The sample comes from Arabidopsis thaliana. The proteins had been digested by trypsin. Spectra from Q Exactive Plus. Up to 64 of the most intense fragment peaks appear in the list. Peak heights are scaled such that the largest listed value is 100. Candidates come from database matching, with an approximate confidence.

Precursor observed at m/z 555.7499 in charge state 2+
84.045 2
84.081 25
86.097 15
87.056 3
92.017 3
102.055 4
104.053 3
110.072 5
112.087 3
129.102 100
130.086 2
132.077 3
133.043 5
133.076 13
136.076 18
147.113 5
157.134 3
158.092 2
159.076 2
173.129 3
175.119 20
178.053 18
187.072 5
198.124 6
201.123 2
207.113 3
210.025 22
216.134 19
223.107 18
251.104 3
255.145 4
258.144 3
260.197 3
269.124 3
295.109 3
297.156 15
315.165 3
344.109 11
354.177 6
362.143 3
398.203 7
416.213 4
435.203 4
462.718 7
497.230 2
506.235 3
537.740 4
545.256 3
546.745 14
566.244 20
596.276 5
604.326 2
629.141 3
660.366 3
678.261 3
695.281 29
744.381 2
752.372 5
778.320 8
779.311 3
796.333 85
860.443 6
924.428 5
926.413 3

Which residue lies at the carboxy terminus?
R (arginine).

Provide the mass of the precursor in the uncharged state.
Subtract 1.00728 from the m/z and multiply the result by 2: 1109.485 Da.

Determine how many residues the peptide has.
9 residues in total.

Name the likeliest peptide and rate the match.
(+42.01)-GSKTEMMER
Assignment confidence: confident

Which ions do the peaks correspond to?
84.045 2 imm(E-H2O)
84.081 25 imm(K-NH3)
86.097 15 ?
87.056 3 ?
92.017 3 ?
102.055 4 imm(E)
104.053 3 imm(M)
110.072 5 ?
112.087 3 imm(R-NH3)
129.102 100 ?
130.086 2 ?
132.077 3 ?
133.043 5 ?
133.076 13 ?
136.076 18 ?
147.113 5 ?
157.134 3 ?
158.092 2 y(1)-NH3+
159.076 2 a(2)+
173.129 3 ?
175.119 20 y(1)+
178.053 18 ?
187.072 5 b(2)+
198.124 6 ?
201.123 2 ?
207.113 3 ?
210.025 22 ?
216.134 19 ?
223.107 18 ?
251.104 3 ?
255.145 4 ?
258.144 3 ?
260.197 3 ?
269.124 3 ?
295.109 3 ?
297.156 15 b(3)-H2O+
315.165 3 b(3)+
344.109 11 ?
354.177 6 ?
362.143 3 ?
398.203 7 b(4)-H2O+
416.213 4 b(4)+
435.203 4 y(3)+
462.718 7 y(7)++
497.230 2 y(8)-H2O++
506.235 3 y(8)++
537.740 4 ?
545.256 3 b(5)+
546.745 14 p-H2O++
566.244 20 y(4)+
596.276 5 ?
604.326 2 ?
629.141 3 ?
660.366 3 ?
678.261 3 y(5)-NH3+
695.281 29 y(5)+
744.381 2 ?
752.372 5 ?
778.320 8 y(6)-H2O+
779.311 3 y(6)-NH3+
796.333 85 y(6)+
860.443 6 ?
924.428 5 y(7)+
926.413 3 ?

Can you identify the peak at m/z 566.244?
The peak at m/z 566.244 belongs to y(4)+, i.e. the last 4 residues (MMER), charge 1+.

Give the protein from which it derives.
Peroxygenase 1 (PXG1, O81270), residues 2 to 10 (shared; other genes: 1).

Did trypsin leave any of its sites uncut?
1 found, after K3.